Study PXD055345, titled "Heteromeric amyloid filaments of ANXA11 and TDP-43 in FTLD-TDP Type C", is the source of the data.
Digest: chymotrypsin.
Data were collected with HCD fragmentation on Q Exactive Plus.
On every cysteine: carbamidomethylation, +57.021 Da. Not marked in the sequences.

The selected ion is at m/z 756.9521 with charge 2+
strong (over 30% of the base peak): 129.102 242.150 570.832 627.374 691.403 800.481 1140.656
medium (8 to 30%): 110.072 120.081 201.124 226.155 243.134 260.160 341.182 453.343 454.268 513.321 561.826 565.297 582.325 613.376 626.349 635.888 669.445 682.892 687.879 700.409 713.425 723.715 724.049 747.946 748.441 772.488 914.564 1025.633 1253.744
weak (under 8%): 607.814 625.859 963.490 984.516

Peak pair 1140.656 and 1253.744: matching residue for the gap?
The gap comes to 113.088. The residue that fits is leucine or isoleucine (L/I), residue mass 113.084.

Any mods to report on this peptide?
None to report.

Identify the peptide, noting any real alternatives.
AKRVTIMPKDIQL [near certain, 99%]

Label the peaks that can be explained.
260.160: y2, 713.425: y6, 669.445: b6, 800.481: b7, 1025.633: b9, 513.321: b9²⁺, 1140.656: b10, 570.832: b10²⁺, 1253.744: b11, 627.374: b11²⁺, 691.403: b12²⁺, 242.150: y2-H2O, 243.134: y2-NH3, 561.826: b10-H2O²⁺, 682.892: b12-NH3²⁺, 772.488: a7, 747.946: p-H2O²⁺, 748.441: p-NH3²⁺, 201.124: internal-VT, 226.155: internal-PK, 341.182: internal-PKD, 454.268: internal-PKDI, 582.325: internal-PKDIQ

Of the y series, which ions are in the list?
y2 and y6.

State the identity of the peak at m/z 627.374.
m/z 627.374 is b11²⁺: the first 11 residues (AKRVTIMPKDI), charge 2+.

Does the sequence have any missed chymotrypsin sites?
It has none.

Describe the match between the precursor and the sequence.
Expected m/z 756.9502; deviation +2.6 ppm.